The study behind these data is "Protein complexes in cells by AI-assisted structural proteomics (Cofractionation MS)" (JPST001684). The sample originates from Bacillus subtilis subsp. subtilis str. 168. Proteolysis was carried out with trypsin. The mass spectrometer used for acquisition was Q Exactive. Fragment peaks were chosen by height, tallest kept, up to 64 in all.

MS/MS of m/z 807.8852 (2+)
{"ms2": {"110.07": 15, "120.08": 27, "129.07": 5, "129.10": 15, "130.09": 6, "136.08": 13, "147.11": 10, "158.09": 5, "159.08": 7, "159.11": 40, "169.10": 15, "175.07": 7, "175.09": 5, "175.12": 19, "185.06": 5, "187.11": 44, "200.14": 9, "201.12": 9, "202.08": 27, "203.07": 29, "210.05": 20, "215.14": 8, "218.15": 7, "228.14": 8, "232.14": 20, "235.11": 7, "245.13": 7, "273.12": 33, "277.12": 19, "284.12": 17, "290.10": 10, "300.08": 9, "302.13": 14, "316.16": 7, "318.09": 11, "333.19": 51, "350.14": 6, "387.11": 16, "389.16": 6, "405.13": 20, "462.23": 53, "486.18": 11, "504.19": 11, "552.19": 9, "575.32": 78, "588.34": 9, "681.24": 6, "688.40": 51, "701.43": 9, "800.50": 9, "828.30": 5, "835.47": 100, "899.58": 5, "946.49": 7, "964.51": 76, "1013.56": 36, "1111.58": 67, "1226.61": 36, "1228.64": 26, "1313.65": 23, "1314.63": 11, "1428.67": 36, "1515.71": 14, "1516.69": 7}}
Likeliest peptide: VSDSDFEFILETGR
Posterior probability: 0.99
Lower-ranked matches: none
Chemical formula: C71H107N17O26; Precursor mass error: -0.9 ppm; Share of listed intensity explained: 73%; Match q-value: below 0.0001; Protein: Putative NAD(P)H nitroreductase YfkO (yfkO, O34475); Protein's organism: Bacillus subtilis; Observed mass: 1613.756 Da; Order not shown by the fragments: none
Matched peaks:
y(1) 175.12
y(2) 232.14
y(3) 333.19
y(4) 462.23
y(5) 575.32
y(6) 688.40
y(7) 835.47
y(8) 964.51
y(9) 1111.58
y(10) 1226.61
y(11) 1313.65
y(12) 1428.67
y(13) 1515.71
b(2) 187.11
b(3) 302.13
b(4) 389.16
b(5) 504.19
y(1)-NH3 158.09
y(3)-NH3 316.16
y(8)-H2O 946.49
b(2)-H2O 169.10
b(3)-H2O 284.12
b(5)-H2O 486.18
a(2) 159.11
TG internal 159.08
SD-CO internal 175.07
SD-H2O internal 185.06
SD internal 203.07
FE internal 277.12
SDS internal 290.10
DSD-H2O internal 300.08
DSD internal 318.09
SDF internal 350.14
SDSD internal 405.13
immonium F 120.08